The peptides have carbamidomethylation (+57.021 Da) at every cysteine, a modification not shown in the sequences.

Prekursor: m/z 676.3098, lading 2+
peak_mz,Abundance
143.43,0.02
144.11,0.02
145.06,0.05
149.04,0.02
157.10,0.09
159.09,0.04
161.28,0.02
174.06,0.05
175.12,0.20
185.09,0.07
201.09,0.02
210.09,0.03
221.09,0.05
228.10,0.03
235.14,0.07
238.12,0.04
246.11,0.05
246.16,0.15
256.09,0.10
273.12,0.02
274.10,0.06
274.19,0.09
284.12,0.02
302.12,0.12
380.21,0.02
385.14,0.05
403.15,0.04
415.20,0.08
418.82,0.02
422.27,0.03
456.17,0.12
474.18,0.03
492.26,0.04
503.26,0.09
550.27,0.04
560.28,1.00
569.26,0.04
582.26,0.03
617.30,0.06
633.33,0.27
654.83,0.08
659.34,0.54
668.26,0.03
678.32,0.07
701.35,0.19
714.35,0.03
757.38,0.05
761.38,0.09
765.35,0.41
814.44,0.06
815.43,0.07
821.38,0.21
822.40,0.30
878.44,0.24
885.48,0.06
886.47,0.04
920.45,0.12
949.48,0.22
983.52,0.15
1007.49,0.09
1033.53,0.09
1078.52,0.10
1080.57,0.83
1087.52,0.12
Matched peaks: [(175.12, "y1"), (550.27, "y4"), (678.32, "y5"), (765.35, "y6"), (878.44, "y7"), (949.48, "y8"), (1078.52, "y9"), (274.10, "b3"), (403.15, "b4"), (474.18, "b5"), (701.35, "y6-CH4SO"), (814.44, "y7-CH4SO"), (885.48, "y8-CH4SO"), (256.09, "b3-H2O"), (385.14, "b4-H2O"), (456.17, "b5-H2O"), (569.26, "b6-H2O"), (145.06, "a2"), (246.11, "a3")]
Top hit: DGTEALSQDIM[+15.9949]R (prob. 0.99)
Modifications: oxidation on M11 | Molecular formula: C53H90N16O23S | Bond coverage: 7 of 11 | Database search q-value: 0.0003 | Protein: GTPase Obg (obg, Q9HVL8) | Species: Pseudomonas aeruginosa | Observed mass: 1350.605 Da | Order not fixed by the main ion series: D1-T3, D9-M11

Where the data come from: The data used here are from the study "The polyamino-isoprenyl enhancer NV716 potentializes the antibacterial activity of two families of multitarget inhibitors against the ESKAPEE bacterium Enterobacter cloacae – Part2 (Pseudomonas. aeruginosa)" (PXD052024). This sample is of Pseudomonas aeruginosa BWHPSA046 origin. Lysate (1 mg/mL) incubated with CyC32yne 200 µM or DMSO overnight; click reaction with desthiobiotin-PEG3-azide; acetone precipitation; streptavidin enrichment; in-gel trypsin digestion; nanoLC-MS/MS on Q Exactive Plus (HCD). Experimental condition: strain: PAO1; material: total cell lysate; extract: streptavidin enrichment of desthiobiotin-clicked proteins. Protease: trypsin. Note that the instrument was Q Exactive Plus. Charge deconvolution was applied to those fragments whose charge was readable.